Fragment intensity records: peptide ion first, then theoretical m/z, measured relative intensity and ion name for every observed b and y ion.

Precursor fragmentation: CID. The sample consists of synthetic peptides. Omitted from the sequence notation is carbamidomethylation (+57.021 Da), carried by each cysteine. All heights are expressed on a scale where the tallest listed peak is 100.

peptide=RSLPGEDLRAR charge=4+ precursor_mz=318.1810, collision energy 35
122.574 | 1 (b_2^2)
172.452 | 1 (y_4^3)
175.119 | 2 (y_1)
179.116 | 1 (b_3^2)
210.794 | 1 (y_5^3)
227.642 | 2 (b_4^2)
244.140 | 6 (b_2)
246.156 | 1 (y_2)
253.808 | 1 (y_6^3)
256.153 | 2 (b_5^2)
258.174 | 27 (y_4^2)
305.167 | 100 (y_8^3)
320.674 | 1 (b_6^2)
342.189 | 1 (b_9^3)
342.861 | 2 (y_9^3)
357.224 | 41 (b_3)
371.872 | 1 (y_10^3)
378.188 | 5 (b_7^2)
380.209 | 3 (y_6^2)
402.257 | 1 (y_3)
408.720 | 20 (y_7^2)
434.730 | 1 (b_8^2)
454.277 | 1 (b_4)
457.246 | 38 (y_8^2)
511.299 | 1 (b_5)
515.341 | 1 (y_4)
557.304 | 1 (y_10^2)
630.368 | 1 (y_5)
640.341 | 1 (b_6)

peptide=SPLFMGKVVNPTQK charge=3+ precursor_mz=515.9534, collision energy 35
147.113 | 1 (y_1)
185.092 | 6 (b_2)
188.613 | 1 (y_3^2)
237.140 | 2 (y_4^2)
275.171 | 1 (y_2)
294.161 | 2 (y_5^2)
298.176 | 12 (b_3)
343.695 | 3 (y_6^2)
376.219 | 2 (y_3)
381.204 | 2 (b_7^2)
393.229 | 2 (y_7^2)
430.739 | 6 (b_8^2)
445.245 | 11 (b_4)
457.277 | 5 (y_8^2)
473.272 | 17 (y_4)
480.273 | 9 (b_9^2)
485.788 | 28 (y_9^2)
537.294 | 2 (b_10^2)
551.308 | 71 (y_10^2)
576.285 | 7 (b_5)
587.315 | 18 (y_5)
624.842 | 100 (y_11^2)
633.307 | 2 (b_6)
636.344 | 4 (b_12^2)
681.384 | 93 (y_12^2)
686.383 | 8 (y_6)
700.374 | 2 (b_13^2)
729.911 | 2 (y_13^2)
761.401 | 4 (b_7)
785.452 | 4 (y_7)
860.470 | 7 (b_8)
913.547 | 1 (y_8)
959.538 | 2 (b_9)
970.568 | 1 (y_9)
1073.581 | 1 (b_10)
1101.609 | 1 (y_10)
1271.682 | 1 (b_12)

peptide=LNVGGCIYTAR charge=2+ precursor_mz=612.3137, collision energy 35
175.119 | 1 (y_1)
228.134 | 35 (b_2)
246.156 | 3 (y_2)
312.179 | 1 (y_5^2)
327.203 | 16 (b_3)
347.204 | 16 (y_3)
384.224 | 4 (b_4)
392.195 | 1 (y_6^2)
441.246 | 3 (b_5)
449.216 | 1 (y_8^2)
498.750 | 36 (y_9^2)
510.267 | 30 (y_4)
555.772 | 10 (y_10^2)
601.276 | 3 (b_6)
623.351 | 13 (y_5)
714.360 | 5 (b_7)
783.382 | 13 (y_6)
840.403 | 27 (y_7)
877.424 | 4 (b_8)
897.425 | 100 (y_8)
978.471 | 2 (b_9)
996.493 | 50 (y_9)
1049.508 | 2 (b_10)
1110.536 | 1 (y_10)

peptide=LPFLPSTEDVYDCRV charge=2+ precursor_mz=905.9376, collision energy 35
274.187 | 1 (y_2)
358.213 | 18 (b_3)
434.218 | 17 (y_3)
471.297 | 11 (b_4)
528.227 | 1 (y_8^2)
549.245 | 4 (y_4)
568.349 | 1 (b_5)
622.267 | 1 (y_10^2)
655.381 | 1 (b_6)
670.793 | 16 (y_11^2)
712.308 | 8 (y_5)
727.335 | 6 (y_12^2)
756.429 | 1 (b_7)
800.869 | 1 (y_13^2)
811.377 | 10 (y_6)
847.398 | 5 (b_14^2)
849.396 | 15 (y_14^2)
885.472 | 2 (b_8)
926.404 | 5 (y_7)
1000.499 | 6 (b_9)
1055.446 | 4 (y_8)
1099.567 | 3 (b_10)
1156.494 | 4 (y_9)
1243.526 | 5 (y_10)
1262.630 | 2 (b_11)
1340.579 | 100 (y_11)
1377.657 | 12 (b_12)
1453.663 | 6 (y_12)
1537.688 | 1 (b_13)
1600.731 | 4 (y_13)
1697.784 | 1 (y_14)